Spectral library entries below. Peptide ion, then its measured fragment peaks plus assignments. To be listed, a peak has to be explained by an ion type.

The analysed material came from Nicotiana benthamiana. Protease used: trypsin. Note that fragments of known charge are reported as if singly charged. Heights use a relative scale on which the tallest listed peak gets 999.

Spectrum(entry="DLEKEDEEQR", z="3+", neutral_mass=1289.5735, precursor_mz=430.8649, productMz=[102.05,175.12,201.12,229.12,303.18,561.26,676.28,805.33,933.43,1044.46,1062.47], h=[233,250,999,101,232,125,135,330,205,682,200], annotation=["Imm-E","y1","a2","b2","y2","y4","y5","y6","y7","y8-H2O","y8"])
Probability correct: 0.99

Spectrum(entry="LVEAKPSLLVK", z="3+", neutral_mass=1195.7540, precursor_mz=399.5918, productMz=[102.05,129.10,130.09,147.11,185.16,213.16,246.18,411.26,656.43,784.53,855.57,966.60,984.61,1083.68], h=[109,999,244,550,702,175,161,99,791,121,145,708,195,304], annotation=["Imm-E","y1-H2O","y1-NH3","y1","a2","b2","y2","PSLL internal","y6","y7","y8","y9-H2O","y9","y10"])
Probability correct: 0.99

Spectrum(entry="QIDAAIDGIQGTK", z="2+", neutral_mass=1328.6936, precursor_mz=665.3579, productMz=[101.07,129.10,147.11,214.15,242.15,300.16,340.15,411.19,482.22,603.35,718.37,831.46,902.49,973.53,1088.56], h=[192,340,247,579,182,174,405,479,199,368,693,711,532,282,999], annotation=["a1","y1-H2O","y1","a2","b2","IDA internal","b3-NH3","b4-NH3","b5-NH3","y6","y7","y8","y9","y10","y11"])
Probability correct: 0.90

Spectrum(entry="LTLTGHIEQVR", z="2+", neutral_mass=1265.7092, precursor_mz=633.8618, productMz=[110.07,175.12,187.14,197.13,215.14,243.13,254.15,272.16,310.21,531.29,644.37,781.43,838.45,939.50,1052.58,1153.63], h=[72,401,199,123,292,70,469,135,128,157,339,362,694,999,680,398], annotation=["Imm-H","y1","a2","b2-H2O","b2","IE internal","LTG-H2O internal","LTG internal","b3-H2O","y4","y5","y6","y7","y8","y9","y10"])
Probability correct: 0.99